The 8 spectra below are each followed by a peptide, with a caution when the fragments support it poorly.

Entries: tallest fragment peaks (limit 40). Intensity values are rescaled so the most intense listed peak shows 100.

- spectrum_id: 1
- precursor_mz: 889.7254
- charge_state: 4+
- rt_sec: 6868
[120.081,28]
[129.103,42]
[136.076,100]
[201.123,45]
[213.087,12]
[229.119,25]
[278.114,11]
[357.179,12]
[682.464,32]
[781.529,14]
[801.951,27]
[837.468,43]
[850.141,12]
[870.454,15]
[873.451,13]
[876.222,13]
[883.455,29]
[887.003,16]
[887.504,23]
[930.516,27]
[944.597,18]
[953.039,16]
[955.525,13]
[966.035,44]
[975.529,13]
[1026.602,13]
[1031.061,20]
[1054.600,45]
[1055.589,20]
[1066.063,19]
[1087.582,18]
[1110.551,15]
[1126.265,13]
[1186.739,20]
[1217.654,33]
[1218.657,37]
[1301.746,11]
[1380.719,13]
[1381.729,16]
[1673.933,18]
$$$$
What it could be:
1. DLQLERISVYYNEASVATAEN[Deamidated]GGKYVPRAILL as its M+2 isotope (0.90)
Molecular formula: C159H253N41O51
Precursor neutral mass: 3554.872 Da (M+2 peak)
Marked peaks:
- imm(Y), 136.076
- b9, 1054.600
- a2, 201.123
- y19^2, 966.035
- y16^2, 837.468
- b10 M+1, 1218.657
- b10, 1217.654
- y6, 682.464
- y15^2, 801.951
- y18^2, 930.516
- b2, 229.119
- y17^2 M+1, 887.504
- y11, 1186.739
- y21^2, 1087.582
- y8, 944.597
- y16, 1673.933
- y17^2, 887.003
- b11 M+1, 1381.729
- y7, 781.529
- a9, 1026.602
- b11, 1380.719
- b8, 955.525
- b3, 357.179
- internal-YN, 278.114
- y12, 1301.746

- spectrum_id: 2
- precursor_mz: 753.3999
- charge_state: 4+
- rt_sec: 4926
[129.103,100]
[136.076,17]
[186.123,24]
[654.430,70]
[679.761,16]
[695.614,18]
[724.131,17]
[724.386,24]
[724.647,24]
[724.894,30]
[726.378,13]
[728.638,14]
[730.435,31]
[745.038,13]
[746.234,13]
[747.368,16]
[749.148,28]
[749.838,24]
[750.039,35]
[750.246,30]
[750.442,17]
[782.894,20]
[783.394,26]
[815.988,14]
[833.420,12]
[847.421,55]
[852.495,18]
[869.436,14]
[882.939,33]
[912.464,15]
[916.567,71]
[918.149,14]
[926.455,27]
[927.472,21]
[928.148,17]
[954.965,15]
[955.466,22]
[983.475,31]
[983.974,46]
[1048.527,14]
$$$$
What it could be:
1. DLQRERINVYYNEASGGKYVPRAVLV as its M+1 isotope (0.90)
Molecular formula: C134H213N39O40
Precursor neutral mass: 3009.570 Da (M+1 peak)
Marked peaks:
- y8, 916.567
- y6, 654.430
- b13^2, 847.421
- b17^2 M+1, 983.974
- b14^2, 882.939
- b17^2, 983.475
- b15^2, 926.455
- b12^2 M+1, 783.394
- b16^2 M+1, 955.466
- b12^2, 782.894
- imm(Y), 136.076
- b16^2, 954.965

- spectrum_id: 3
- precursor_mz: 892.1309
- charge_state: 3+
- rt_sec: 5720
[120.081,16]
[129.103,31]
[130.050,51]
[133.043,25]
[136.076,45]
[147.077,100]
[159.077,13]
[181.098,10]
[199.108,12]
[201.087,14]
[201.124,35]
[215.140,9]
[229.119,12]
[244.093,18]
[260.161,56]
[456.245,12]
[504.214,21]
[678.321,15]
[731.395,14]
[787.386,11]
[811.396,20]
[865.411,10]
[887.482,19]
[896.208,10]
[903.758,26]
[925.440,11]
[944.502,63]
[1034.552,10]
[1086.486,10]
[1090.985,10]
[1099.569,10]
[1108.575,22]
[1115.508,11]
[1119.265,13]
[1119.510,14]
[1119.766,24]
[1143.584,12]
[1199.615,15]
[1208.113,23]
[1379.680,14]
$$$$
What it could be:
1. GTITTKELGTVMRSLGQNPTEAELQ (0.90)
Molecular formula: C112H192N32O41S
Precursor neutral mass: 2673.371 Da
Marked peaks:
- y1, 147.077
- b18^2, 944.502
- y2, 260.161
- y1-NH3, 130.050
- internal-TV, 201.124
- b23^2, 1208.113
- b17^2, 887.482
- internal-EA, 201.087
- b7, 731.395
- b2, 159.077
- internal-PT, 199.108
- b5-H2O, 456.245
- b22^2, 1143.584
- y7, 787.386
- internal-PT-H2O, 181.098
- b20-H2O^2, 1034.552
- b21-NH3^2, 1099.569
- internal-TI, 215.140

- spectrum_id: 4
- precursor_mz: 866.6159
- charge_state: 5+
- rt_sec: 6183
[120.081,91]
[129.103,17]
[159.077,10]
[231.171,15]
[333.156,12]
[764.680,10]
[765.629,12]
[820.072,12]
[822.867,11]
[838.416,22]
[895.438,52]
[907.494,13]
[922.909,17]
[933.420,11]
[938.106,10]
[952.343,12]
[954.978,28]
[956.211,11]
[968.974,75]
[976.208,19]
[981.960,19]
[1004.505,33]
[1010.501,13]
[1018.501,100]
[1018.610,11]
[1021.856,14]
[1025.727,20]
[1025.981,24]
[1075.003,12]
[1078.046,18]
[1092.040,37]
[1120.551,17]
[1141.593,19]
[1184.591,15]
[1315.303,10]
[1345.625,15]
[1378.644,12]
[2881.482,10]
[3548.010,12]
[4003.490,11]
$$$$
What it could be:
1. DSVRSGPYGQLFRPDNFVFGQSGAGNNWAKGHYTEGAELV as its M+1 isotope (0.45)
2. DSVRSGPYGQLFRPDNFVFGQSGAGN[Deamidated]NWAKGHYTEGAELV (0.05)
3. DSVRSGPYGQLFRPDNFVFGQSGAGNN[Deamidated]WAKGHYTEGAELV (0.05)
Precursor neutral mass: 4328.043 Da (M+1 peak)
Marked peaks under the best match:
- imm(F), 120.081
- b17^2, 968.974
- b16^2, 895.438
- b19^2, 1092.040
- b15^2, 838.416
- b20^2, 1120.551
- b21^2, 1184.591
- y2, 231.171
- internal-FGQ, 333.156

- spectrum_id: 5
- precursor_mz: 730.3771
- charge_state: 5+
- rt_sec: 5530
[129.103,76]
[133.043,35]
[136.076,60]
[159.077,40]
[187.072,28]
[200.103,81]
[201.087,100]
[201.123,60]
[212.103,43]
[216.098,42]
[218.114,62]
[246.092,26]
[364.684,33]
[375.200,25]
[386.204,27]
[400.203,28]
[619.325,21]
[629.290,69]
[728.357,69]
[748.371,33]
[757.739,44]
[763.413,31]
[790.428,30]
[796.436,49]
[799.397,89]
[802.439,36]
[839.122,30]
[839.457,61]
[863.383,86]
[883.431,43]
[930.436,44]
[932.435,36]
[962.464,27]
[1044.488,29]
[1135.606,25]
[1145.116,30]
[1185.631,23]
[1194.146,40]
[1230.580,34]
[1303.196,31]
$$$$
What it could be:
1. DAAKN[Deamidated]QVAMNPNNTIFDAKRLIGRKFEDATVQA (0.75)
2. DAAKNQ[Deamidated]VAMNPNNTIFDAKRLIGRKFEDATVQA (0.15)
Precursor neutral mass: 3646.849 Da
Marked peaks under the best match:
- y2-NH3, 201.087
- b8, 799.397
- y8-NH3, 863.383
- y2-H2O, 200.103
- b7, 728.357
- b6, 629.290
- y2, 218.114
- internal-TV, 201.123
- b9, 930.436
- internal-NP, 212.103
- internal-NT, 216.098
- a2, 159.077
- b7^2, 364.684
- b10, 1044.488
- b8^2, 400.203
- b2, 187.072
- b4, 386.204
- internal-MN, 246.092

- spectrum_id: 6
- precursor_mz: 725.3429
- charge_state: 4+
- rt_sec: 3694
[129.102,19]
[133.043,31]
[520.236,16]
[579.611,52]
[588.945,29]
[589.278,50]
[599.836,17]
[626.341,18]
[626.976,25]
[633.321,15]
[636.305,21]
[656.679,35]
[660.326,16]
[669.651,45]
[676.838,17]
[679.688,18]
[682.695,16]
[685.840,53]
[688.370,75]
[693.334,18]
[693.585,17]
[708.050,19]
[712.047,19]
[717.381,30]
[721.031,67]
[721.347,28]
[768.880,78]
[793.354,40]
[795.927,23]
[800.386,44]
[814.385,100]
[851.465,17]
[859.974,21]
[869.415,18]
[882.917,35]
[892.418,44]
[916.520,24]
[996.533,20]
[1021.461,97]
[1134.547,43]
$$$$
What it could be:
1. RAHGRINPYMSSPC[Carbamidomethyl]HIEVC[Carbamidomethyl]LSERE (0.90)
Molecular formula: C120H192N40O38S3
Precursor neutral mass: 2897.342 Da
Marked peaks:
- b14^2, 814.385
- y8, 1021.461
- b12^2, 685.840
- b15^3 M+1, 589.278
- b17^3, 669.651
- y7, 892.418
- y9, 1134.547
- y6, 793.354
- b15^2, 882.917
- imm(C(cam)), 133.043
- b15^3, 588.945
- y10^2, 636.305
- b12-H2O^2, 676.838
- y4, 520.236
- y5, 633.321

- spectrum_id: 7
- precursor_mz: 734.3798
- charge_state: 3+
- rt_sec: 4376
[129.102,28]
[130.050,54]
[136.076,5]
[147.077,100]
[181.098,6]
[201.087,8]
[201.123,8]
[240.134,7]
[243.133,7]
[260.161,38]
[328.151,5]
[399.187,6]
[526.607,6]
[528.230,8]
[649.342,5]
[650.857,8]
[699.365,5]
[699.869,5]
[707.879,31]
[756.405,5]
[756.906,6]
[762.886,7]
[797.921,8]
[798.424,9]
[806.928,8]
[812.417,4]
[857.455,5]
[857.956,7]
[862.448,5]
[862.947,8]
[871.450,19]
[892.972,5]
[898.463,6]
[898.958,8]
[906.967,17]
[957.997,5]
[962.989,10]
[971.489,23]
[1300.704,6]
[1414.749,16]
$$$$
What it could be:
1. KELGTVMRSLGQNPTEAELQ (0.90)
Molecular formula: C92H157N27O33S
Precursor neutral mass: 2200.118 Da
Marked peaks:
- y1, 147.077
- y1-NH3, 130.050
- y2, 260.161
- b13^2, 707.879
- b18^2, 971.489
- b16^2, 871.450
- b17^2, 906.967
- b13, 1414.749
- b15-H2O^2 M+1, 798.424
- b12^2, 650.857
- b15-H2O^2, 797.921
- internal-PTEAE, 528.230
- b15^2, 806.928
- b17-NH3^2 M+1, 898.958
- b16-H2O^2 M+1, 862.947
- internal-TV, 201.123
- internal-EA, 201.087
- b2-H2O, 240.134
- y2-NH3, 243.133
- b14^2 M+1, 756.906
- b17-NH3^2, 898.463
- internal-PTEA, 399.187
- b12, 1300.704
- internal-PTE, 328.151
- b13-NH3^2 M+1, 699.869
- b13-NH3^2, 699.365
- b14^2, 756.405
- b16-H2O^2, 862.448

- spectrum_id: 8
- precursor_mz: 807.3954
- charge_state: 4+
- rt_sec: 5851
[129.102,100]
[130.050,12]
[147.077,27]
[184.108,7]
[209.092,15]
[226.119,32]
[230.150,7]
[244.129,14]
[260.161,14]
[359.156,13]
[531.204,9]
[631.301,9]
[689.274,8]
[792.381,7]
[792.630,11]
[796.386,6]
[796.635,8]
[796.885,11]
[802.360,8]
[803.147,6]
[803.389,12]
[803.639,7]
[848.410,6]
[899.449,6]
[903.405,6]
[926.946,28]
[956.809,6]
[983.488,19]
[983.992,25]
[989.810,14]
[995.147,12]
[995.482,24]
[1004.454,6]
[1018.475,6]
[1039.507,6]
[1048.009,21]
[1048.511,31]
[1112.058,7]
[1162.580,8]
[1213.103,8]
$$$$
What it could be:
1. DKDGDGTITTKELGTVMRSLGQNPTEAELQ, carrying a sodium ion in place of a proton (+21.982 Da) at an undetermined site (0.40)
Precursor neutral mass: 3225.552 Da
Marked peaks:
- b2-H2O, 226.119
- y19^2 M+1, 1048.511
- y17^2, 926.946
- y1, 147.077
- y18^2 M+1, 983.992
- y28^3 M+1, 995.482
- y19^2, 1048.009
- y18^2, 983.488
- y2, 260.161
- b28^3, 989.810
- b2, 244.129
- b3, 359.156
- y1-NH3, 130.050
- y28^3, 995.147
- b5, 531.204
- b12^2, 631.301
- b7, 689.274
- y21^2, 1162.580
- y22^2, 1213.103
- b8, 802.360
- internal-TK, 230.150
- y20^2, 1112.058
- y27^3, 956.809
- y25^3, 899.449
- b10, 1004.454
- b9, 903.405

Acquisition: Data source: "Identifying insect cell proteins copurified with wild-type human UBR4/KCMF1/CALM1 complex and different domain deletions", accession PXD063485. Source species: Trichoplusia ni. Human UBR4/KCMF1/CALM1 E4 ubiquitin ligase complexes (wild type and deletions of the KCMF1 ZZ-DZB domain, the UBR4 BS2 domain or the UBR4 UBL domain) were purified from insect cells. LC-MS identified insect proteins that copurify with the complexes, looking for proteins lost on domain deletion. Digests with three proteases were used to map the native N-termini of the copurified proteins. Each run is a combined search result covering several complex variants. Experimental condition: strain: High Five cells; material: purified recombinant human UBR4/KCMF1/CALM1 complex with copurified insect proteins; extract: HisTrap affinity and size-exclusion purification. Proteolysis was carried out with Asp-N. Instrument and fragmentation method: Orbitrap Exploris 480, HCD.